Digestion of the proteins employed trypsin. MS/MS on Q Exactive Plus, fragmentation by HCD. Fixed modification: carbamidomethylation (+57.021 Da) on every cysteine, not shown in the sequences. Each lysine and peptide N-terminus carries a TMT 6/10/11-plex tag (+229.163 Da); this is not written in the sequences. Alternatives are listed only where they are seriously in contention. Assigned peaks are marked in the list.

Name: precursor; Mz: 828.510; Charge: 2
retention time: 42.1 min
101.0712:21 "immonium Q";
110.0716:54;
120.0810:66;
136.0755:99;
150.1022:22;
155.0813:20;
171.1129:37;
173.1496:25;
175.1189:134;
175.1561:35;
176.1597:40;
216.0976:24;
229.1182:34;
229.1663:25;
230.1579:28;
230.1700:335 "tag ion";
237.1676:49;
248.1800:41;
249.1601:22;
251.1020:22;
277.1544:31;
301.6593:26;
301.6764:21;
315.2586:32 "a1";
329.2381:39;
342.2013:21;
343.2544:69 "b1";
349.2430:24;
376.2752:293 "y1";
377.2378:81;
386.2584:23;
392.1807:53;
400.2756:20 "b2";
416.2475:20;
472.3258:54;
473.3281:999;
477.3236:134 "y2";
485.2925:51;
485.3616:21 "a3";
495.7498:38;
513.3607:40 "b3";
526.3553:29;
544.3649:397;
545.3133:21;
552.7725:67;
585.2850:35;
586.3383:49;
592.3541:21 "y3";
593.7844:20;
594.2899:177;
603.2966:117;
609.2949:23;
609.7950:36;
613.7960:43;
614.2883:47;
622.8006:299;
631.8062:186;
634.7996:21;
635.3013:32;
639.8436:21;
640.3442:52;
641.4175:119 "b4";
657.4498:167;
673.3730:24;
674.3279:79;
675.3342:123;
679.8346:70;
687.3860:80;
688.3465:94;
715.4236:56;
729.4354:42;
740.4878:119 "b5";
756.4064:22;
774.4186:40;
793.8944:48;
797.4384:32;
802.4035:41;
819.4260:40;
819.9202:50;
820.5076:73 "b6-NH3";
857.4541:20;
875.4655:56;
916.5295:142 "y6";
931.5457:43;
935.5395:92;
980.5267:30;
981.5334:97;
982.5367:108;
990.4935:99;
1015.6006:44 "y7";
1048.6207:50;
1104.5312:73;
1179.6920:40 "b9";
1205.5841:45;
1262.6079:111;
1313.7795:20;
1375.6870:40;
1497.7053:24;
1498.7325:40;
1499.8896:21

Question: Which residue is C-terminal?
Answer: Lysine, K.

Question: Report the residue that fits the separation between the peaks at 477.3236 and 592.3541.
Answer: Subtraction gives 115.0305, which matches the residue mass of aspartate (D) (115.0269).

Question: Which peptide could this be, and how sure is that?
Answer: IGLQVPQVDTK - 0.99